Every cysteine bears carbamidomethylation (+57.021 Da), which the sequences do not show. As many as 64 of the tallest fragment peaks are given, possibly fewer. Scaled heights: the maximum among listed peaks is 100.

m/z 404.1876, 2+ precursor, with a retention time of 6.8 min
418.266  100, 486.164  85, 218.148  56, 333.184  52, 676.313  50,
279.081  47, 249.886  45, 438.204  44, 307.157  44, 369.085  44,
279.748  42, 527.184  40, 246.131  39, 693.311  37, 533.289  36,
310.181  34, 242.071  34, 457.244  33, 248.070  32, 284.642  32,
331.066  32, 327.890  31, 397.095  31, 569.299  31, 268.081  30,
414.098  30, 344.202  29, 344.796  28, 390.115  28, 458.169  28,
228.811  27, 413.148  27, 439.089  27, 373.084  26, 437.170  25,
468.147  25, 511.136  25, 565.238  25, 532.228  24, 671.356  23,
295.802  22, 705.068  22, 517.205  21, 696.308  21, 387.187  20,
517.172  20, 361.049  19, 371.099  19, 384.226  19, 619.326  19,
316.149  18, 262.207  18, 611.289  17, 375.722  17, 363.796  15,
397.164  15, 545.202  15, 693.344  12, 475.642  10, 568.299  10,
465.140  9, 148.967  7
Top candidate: NCDTVAK, 95%
Elemental formula: C31H54N10O13S; Calculated monoisotopic mass: 806.3593 Da; Mass error: +1.7 ppm; Backbone bonds with an ion: 4 of 6; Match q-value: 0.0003; Protein: Spx/MgsR-related protein (CCNA_01714, A0A0H3CA40); Position in protein: 10-16; Species: Caulobacter vibrioides; Observed mass: 806.361 Da
Identified fragments: {"y2": 218.148, "b3-17": 373.084, "b3": 390.115, "y4": 418.266, "y5": 533.289, "y6": 693.311}

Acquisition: The sample material stems from Caulobacter vibrioides NA1000. Recorded for this sample: strain: NA1000; medium: PYE. Digestion was done with trypsin. Acquired on timsTOF Pro.